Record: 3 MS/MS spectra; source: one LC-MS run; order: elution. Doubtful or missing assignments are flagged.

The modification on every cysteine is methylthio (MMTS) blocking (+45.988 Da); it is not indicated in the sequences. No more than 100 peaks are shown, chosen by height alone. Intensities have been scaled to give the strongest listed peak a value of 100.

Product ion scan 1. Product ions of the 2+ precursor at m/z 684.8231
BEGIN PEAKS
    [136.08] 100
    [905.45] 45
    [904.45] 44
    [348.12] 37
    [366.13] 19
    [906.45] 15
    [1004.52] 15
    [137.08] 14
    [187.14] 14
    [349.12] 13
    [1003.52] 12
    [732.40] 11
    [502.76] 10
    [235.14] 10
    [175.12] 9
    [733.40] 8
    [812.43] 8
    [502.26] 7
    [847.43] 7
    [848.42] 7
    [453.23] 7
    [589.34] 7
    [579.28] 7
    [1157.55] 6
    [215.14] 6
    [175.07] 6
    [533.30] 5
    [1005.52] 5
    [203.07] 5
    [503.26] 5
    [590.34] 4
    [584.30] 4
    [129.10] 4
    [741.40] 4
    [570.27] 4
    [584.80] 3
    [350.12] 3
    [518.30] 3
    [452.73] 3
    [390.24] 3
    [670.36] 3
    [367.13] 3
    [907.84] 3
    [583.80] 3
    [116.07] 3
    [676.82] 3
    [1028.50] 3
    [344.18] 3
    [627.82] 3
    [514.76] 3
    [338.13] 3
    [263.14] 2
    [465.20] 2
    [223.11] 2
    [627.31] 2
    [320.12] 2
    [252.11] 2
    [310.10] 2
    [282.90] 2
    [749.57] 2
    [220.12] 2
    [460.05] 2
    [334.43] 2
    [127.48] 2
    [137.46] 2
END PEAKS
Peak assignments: y8 (1003.52), y8^2+ (502.26), y9^2+ +Y (583.80), y10^2+ +S (627.31), b2 +DS (203.07), b3 +Y (366.13), y1-18 (129.10), b3-18 (348.12), a2 (175.07), imm Y (136.08), imm Y 13C (137.08), b3-18 13C (349.12), b3-18 13C2 (350.12), b3 13C (367.13), y9^2+ 13C (584.30), y9^2+ 13C2 (584.80), y10^2+ 13C (627.82), y8 13C (1004.52), y8 13C2 (1005.52)
Call: DSYNRKDVEDK 80%

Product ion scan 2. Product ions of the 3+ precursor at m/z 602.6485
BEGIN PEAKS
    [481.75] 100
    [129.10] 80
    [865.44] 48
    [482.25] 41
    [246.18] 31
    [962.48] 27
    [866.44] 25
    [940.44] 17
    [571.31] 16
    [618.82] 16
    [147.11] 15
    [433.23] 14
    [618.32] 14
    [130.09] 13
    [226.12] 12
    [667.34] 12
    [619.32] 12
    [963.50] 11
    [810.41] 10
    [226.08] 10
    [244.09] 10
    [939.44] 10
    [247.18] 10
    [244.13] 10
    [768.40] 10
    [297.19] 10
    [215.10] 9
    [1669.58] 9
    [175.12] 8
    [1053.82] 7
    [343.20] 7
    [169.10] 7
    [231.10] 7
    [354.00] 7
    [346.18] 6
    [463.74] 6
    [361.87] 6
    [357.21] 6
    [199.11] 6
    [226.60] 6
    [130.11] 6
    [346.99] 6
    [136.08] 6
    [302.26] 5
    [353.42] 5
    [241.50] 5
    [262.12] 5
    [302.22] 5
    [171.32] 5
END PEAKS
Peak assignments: y1 +K (147.11), y2 +V (246.18), y7 (810.41), y8 +E (939.44), y11^2+ +PAK (618.32), b2 +VD (215.10), b3 +K (343.20), b5 +ID (571.31), y1-18 (129.10), y1-17 (130.09), y6-18^2+ (346.18), int PAK (297.19), int DKI (357.21), y1-18 13C (130.11), y2 13C (247.18), y11^2+ 13C (618.82), y11^2+ 13C2 (619.32)
Call: VDKIDPAKETFNSDVK 90%
Calculated mass: 1804.9207 Da | Precursor error: +1.6 ppm | Intensity explained: 37%

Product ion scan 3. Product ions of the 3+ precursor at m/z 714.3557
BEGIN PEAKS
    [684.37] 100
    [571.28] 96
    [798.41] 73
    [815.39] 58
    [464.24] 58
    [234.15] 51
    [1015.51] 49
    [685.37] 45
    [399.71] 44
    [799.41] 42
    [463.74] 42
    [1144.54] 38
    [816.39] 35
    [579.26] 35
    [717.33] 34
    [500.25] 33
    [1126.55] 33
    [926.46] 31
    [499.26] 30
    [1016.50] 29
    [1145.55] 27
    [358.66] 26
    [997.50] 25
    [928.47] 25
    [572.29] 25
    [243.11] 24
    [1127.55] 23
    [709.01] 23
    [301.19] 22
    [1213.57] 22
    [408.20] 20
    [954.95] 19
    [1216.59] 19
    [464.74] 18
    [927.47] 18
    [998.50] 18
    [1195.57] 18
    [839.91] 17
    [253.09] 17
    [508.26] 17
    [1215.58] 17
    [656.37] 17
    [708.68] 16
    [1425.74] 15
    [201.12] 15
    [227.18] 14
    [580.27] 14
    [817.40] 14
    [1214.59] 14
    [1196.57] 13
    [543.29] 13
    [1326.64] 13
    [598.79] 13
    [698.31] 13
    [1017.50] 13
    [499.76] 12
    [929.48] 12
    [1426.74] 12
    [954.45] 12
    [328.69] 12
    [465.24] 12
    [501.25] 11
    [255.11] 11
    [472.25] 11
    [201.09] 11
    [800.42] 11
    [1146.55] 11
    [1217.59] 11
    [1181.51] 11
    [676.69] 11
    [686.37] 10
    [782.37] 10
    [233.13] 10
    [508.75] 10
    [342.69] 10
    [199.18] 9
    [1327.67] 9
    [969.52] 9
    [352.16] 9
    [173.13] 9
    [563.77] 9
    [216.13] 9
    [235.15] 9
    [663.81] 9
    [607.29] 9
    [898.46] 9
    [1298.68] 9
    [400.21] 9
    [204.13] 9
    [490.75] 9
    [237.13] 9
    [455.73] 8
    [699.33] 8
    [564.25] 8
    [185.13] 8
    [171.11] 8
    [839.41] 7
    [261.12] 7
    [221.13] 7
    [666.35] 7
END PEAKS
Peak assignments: y2 +SK (234.15), y4 +TE (464.24), y5 +D (579.26), y6^2+ +H (358.66), y7 +V (815.39), y7^2+ (408.20), y8 +I (928.47), y9 +S (1015.51), y9^2+ (508.26), y10 +E (1144.54), y11 +A (1215.58), b4 (500.25), b5 +A (571.28), b6 +L (684.37), b6^2+ (342.69), b7 +N (798.41), b7^2+ (399.71), b8 +Q (926.46), b8^2+ (463.74), b9 +A (997.50), b9^2+ (499.26), b10 +E (1126.55), b10^2+ (563.77), b11 +S (1213.57), b11^2+ (607.29), b13 +IV (1425.74), b15^2+ +HD (839.41), b17^2+ +TE (954.45), y2-18 (216.13), y6-18 (698.31), y8-18^2+ (455.73), y12-17 (1326.64), y12-17^2+ (663.81), b2-17 (255.11), b6-18 (666.35), b9-17^2+ (490.75), b11-18 (1195.57), b11-17^2+ (598.79), a4 (472.25), a5 (543.29), a6 (656.37), parent-17^3+ (708.68), int SI-28 (173.13), int AL (185.13), int EA (201.09), int SI (201.12), int VH (237.13), int NQ (243.11), int HD (253.09), y2 13C (235.15), b7^2+ 13C (400.21), y4 13C (465.24), b9^2+ 13C (499.76), b4 13C (501.25), b5 13C (572.29), y5 13C (580.27), b6 13C (685.37), parent-17^3+ 13C (709.01), b7 13C (799.41), b7 13C2 (800.42), y7 13C (816.39), y7 13C2 (817.40), b8 13C (927.47), b17^2+ 13C (954.95), b9 13C (998.50), b10 13C (1127.55), y10 13C (1145.55), y10 13C2 (1146.55), b11-18 13C (1196.57), y11 13C (1216.59), y11 13C2 (1217.59), b13 13C (1426.74)
Call: DRVEALNQAESIVHDTESK 99%
Calculated mass: 2140.0396 Da | Precursor error: +2.6 ppm | Intensity explained: 83%

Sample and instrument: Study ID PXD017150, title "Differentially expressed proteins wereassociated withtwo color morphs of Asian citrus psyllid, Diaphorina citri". Sampled organism(s): Diaphorina citri. Digestion was done with trypsin. Note that the instrument was Q Exactive.